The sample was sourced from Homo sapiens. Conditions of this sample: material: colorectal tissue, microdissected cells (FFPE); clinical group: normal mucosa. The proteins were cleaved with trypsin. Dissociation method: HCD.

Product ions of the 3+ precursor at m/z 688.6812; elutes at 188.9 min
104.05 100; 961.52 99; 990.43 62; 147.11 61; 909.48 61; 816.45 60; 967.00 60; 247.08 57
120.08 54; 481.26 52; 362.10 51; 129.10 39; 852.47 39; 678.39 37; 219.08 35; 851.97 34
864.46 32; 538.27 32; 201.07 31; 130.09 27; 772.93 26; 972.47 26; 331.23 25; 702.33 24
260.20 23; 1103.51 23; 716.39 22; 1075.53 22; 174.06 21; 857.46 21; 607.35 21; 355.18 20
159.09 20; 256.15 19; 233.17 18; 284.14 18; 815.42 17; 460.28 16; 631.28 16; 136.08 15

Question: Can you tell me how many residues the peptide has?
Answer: The peptide is 18 residues long.

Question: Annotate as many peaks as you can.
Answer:
104.05: immonium M
120.08: immonium F
129.10: y1-H2O
130.09: y1-NH3
147.11: y1
159.09: immonium W
219.08: a2
247.08: b2
256.15: int. PW-CO
260.20: y2
284.14: int. PW
331.23: y3
355.18: int. PWA
362.10: b3
460.28: y4
481.26: y8^2
607.35: y5
678.39: y6
702.33: int. PWAFEA
716.39: y12^2
772.93: y13^2
816.45: y14^2
851.97: y15^2
852.47: y15^2 isotope
864.46: y7
909.48: y16^2
961.52: y8
967.00: y17^2
990.43: b9
1075.53: a10
1103.51: b10

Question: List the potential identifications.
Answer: MDDASISRNIPWAFEAIK
Certainty: 0.99

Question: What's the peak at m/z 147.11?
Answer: The peak at m/z 147.11 is the ion y1, which here means the last residue (K), charge 1+.

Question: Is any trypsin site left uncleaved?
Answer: The number of missed sites is 1: after R8.